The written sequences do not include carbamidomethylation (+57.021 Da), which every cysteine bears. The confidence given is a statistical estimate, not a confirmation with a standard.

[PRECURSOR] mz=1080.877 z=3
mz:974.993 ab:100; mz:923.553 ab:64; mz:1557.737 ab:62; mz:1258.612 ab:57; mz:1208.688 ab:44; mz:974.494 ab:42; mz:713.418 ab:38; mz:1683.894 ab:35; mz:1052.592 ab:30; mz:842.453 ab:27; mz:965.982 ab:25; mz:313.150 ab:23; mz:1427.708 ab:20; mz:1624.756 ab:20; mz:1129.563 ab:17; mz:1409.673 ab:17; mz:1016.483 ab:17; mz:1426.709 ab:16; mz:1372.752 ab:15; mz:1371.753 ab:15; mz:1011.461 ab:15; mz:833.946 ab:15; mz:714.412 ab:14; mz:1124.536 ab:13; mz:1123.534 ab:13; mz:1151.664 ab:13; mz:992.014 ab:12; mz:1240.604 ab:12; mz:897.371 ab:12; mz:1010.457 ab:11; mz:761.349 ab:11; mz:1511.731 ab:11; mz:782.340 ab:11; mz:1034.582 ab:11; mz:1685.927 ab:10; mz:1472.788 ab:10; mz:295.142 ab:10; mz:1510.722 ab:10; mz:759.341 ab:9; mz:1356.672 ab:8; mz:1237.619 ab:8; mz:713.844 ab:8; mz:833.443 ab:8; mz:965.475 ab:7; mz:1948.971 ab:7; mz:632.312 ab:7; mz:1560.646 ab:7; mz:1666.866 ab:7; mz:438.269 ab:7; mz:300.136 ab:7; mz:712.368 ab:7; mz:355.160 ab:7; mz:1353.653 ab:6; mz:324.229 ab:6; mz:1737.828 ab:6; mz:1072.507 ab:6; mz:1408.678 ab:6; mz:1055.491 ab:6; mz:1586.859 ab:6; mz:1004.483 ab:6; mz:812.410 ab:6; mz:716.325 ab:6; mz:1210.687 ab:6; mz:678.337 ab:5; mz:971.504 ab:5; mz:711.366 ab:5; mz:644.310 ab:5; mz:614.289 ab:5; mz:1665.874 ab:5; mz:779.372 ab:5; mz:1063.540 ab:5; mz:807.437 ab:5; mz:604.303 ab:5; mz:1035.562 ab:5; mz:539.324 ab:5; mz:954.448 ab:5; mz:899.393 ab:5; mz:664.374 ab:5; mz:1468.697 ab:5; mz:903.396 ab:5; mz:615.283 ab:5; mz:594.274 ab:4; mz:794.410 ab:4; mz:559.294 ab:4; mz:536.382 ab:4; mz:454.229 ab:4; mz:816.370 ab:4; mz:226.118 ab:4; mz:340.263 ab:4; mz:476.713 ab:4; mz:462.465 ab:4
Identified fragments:
226.118: b2-H2O
295.142: PNT-H2O internal
300.136: PAM internal
313.150: PNT internal
355.160: b3-H2O
454.229: PQEV internal
678.337: b13++
713.418: y6
713.844: b14++
759.341: b7
779.372: b15++
816.370: b8
833.443: y15-H2O++
833.946: y15-NH3++
842.453: y15++
903.396: b9
923.553: y8
992.014: y18++
1016.483: b10
1034.582: y9-H2O
1035.562: y9-NH3
1052.592: y9
1129.563: b11
1151.664: y10
1208.688: y11
1240.604: b12-H2O
1258.612: b12
1371.753: y12
1372.752: y12 iso1
1408.678: b14-H2O
1409.673: b14-NH3
1426.709: b14
1427.708: b14 iso1
1472.788: y13
1557.737: b15
1586.859: y14
1665.874: y15-H2O
1666.866: y15-NH3
1683.894: y15
Candidate: KDEGLTN[Deamidated]GSILEPAMPNTYGVEPLPQEVLK
ID confidence: high
Elemental formula: C143H230N34O49S | Calculated monoisotopic mass: 3239.6272 Da | Intensity explained: 56% | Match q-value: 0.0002 | Protein: DNA replication licensing factor MCM2 (Mcm2, G3H7V9) | Residues whose order the peaks leave open: K1-N7, P23-L24, P25-K30

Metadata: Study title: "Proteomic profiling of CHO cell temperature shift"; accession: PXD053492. The sample under study is from Cricetulus griseus. Sample conditions: strain: CHO-K1 (monoclonal antibody producing); material: cells; medium: SFM-II; treatment: temperature shift to 31 °C. Peptides were produced with trypsin as the protease. Fragment spectra were generated by HCD and measured on Orbitrap Eclipse.